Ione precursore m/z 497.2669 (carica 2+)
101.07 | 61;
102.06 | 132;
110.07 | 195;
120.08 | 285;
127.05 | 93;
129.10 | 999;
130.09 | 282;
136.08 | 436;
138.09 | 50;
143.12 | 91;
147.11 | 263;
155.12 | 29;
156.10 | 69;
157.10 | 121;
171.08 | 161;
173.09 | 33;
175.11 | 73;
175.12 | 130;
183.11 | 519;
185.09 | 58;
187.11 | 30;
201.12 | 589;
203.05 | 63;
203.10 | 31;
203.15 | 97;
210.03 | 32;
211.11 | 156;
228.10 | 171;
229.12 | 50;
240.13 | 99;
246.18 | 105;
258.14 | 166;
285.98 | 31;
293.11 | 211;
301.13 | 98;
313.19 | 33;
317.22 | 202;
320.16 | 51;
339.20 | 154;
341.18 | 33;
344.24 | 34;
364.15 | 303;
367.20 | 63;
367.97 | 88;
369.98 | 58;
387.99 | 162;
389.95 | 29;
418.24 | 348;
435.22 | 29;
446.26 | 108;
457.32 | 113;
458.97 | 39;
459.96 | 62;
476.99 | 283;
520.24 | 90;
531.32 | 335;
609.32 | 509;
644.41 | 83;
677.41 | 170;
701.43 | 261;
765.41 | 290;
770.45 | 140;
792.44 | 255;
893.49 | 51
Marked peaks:
102.06,a(1)
129.10,y(1)-H2O
130.09,y(1)-NH3
136.08,immonium Y
147.11,y(1)
201.12,a(2)
211.11,b(2)-H2O
229.12,b(2)
246.18,y(2)
258.14,a(3)
317.22,y(3)
320.16,int(GVY)
364.15,int(YEA)
367.20,b(4)-H2O
446.26,y(4)
609.32,y(5)
765.41,y(7)
Proposed sequence: EVGVYEAVK - near certain, 99%
Elemental formula: C45H72N10O15; Calculated monoisotopic mass: 992.5179 Da; Share of listed intensity explained: 45%; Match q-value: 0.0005; Residues whose order the peaks leave open: E1-V2, G3-V4

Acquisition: The sample derives from Sus scrofa domesticus. The sample: strain: primary endometrial cells; material: extracellular vesicles from cell culture medium; medium: DMEM without fetal bovine serum. Digestion: trypsin. Instrument of acquisition: Q Exactive.